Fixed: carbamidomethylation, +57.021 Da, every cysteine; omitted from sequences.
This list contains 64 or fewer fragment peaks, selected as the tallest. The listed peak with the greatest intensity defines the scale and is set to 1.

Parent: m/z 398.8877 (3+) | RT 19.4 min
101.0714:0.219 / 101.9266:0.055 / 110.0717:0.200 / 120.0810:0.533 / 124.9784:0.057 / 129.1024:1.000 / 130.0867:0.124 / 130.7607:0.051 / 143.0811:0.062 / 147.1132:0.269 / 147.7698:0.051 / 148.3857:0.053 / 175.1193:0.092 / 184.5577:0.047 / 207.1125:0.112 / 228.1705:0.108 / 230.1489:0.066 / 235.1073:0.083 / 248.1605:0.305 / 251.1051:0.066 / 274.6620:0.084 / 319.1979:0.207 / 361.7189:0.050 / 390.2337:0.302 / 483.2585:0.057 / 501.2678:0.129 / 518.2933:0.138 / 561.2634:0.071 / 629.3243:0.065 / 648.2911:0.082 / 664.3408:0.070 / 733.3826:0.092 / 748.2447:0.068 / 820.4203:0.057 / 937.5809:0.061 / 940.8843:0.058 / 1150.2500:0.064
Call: VKFSSQQAATK (almost certain, 99%)
PTMs: none | Calculated monoisotopic mass: 1193.6404 Da | Matched intensity: 74% | From protein: PC4 and SFRS1-interacting protein (PSIP1, O75475) | Species: Homo sapiens | Precursor neutral mass: 1193.641 Da | Order taken from the database: V1-K2, S5-Q6
What each peak is:
y1-H2O 129.1024
immonium F 120.0810
y2 248.1605
y4 390.2337
y1 147.1132
immonium Q 101.0714
y3 319.1979
y5 518.2933
y5-NH3 501.2678
y1-NH3 130.0867
int FS-CO 207.1125
b2 228.1705
y7 733.3826
int FS 235.1073
y2-H2O 230.1489
y6-NH3 629.3243
int AA 143.0811
y8 820.4203

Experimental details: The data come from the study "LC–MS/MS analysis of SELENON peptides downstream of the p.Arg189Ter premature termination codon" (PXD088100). The analysed material came from Homo sapiens. The protease used was trypsin. Instrument = Q Exactive; fragmentation = HCD.